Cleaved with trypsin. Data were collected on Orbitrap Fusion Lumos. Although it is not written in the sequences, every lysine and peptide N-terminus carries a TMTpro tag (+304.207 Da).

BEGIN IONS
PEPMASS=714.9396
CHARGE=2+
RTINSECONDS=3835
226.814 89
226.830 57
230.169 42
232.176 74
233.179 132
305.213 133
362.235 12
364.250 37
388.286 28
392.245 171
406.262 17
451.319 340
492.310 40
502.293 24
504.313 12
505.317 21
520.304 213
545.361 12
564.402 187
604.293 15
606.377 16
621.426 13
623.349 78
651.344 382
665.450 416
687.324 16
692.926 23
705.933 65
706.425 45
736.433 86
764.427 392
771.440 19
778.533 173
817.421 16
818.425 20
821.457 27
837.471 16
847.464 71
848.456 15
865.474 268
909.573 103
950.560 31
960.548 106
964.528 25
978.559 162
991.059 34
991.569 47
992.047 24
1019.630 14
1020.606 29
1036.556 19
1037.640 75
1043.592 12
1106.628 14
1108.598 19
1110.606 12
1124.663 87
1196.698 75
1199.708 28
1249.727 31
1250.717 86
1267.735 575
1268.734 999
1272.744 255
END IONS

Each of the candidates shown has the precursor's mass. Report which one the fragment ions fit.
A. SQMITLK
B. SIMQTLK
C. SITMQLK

A, i.e. SQMITLK. Count of matched b and y ions: 12 for A, 8 for B and 7 for C.

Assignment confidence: 99%
Annotated peaks: {"305.213": "intact tag", "364.250": "a1", "392.245": "b1", "451.319": "y1", "492.310": "a2", "502.293": "b2-H2O", "520.304": "b2", "564.402": "y2", "623.349": "a3", "651.344": "b3", "665.450": "y3", "705.933": "precursor-H2O^2+", "706.425": "precursor-NH3^2+", "736.433": "a4", "764.427": "b4", "778.533": "y4", "847.464": "b5-H2O", "848.456": "b5-NH3", "865.474": "b5", "909.573": "y5", "950.560": "a6", "960.548": "b6-H2O", "978.559": "b6", "1019.630": "y6-H2O", "1020.606": "y6-NH3", "1037.640": "y6"}